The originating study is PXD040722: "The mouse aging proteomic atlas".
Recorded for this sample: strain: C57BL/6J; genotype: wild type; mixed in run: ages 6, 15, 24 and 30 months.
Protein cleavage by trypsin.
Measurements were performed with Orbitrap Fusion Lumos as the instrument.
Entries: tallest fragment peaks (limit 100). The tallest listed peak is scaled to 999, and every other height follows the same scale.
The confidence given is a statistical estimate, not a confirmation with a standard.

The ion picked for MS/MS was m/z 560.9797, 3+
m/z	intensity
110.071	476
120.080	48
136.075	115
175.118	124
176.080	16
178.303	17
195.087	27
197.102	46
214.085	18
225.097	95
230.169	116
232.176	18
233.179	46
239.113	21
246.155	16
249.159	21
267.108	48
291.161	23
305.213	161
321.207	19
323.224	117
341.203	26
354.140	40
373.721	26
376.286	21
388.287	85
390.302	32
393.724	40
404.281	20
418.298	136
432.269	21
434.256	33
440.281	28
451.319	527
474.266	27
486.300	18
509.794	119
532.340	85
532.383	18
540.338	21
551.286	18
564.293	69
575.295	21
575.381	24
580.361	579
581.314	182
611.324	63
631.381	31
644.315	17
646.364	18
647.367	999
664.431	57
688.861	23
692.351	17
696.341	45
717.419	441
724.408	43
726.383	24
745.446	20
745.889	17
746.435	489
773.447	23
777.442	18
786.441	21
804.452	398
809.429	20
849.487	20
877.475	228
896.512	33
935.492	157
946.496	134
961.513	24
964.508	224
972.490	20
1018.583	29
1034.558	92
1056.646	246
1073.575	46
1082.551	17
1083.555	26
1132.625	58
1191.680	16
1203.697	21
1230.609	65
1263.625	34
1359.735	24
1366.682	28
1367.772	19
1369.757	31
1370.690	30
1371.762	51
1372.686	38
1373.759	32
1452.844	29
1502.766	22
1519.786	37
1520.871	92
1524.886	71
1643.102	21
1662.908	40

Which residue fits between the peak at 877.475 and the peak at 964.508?
Difference 87.033, in line with serine (S) (residue mass 87.032).

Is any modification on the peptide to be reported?
Yes, the peptide has a TMTpro tag on the N-terminus and a TMTpro tag on K9.

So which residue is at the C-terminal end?
Lysine (K).

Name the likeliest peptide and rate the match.
(+304.21)-LNDVMSHEK(+304.21) (confidence 99%)

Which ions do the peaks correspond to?
y1 = 451.32, y2 = 580.36, y3 = 717.42, y4 = 804.45, y5 = 935.49, y6 = 1034.56, y7^2 = 575.30, y8 = 1263.63, b1 = 418.30, b2 = 532.34, b3 = 647.37, b4 = 746.44, b5 = 877.48, b6 = 964.51, b7^2 = 551.29, b8 = 1230.61, y4-H2O = 786.44, y4-H2O^2 = 393.72, b6-H2O = 946.50, b7-H2O = 1083.56, a1 = 390.30, int. SH-CO = 197.10, int. SH = 225.10, int. HE-CO = 239.11, int. HE = 267.11, int. SHE = 354.14, immonium H = 110.07, cleaved tag = 305.21

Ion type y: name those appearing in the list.
y1, y2, y3, y4, y5, y6, y7 and y8.

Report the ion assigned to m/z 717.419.
The signal at m/z 717.419 corresponds to y3, namely the last 3 residues (HEK), charge 1+.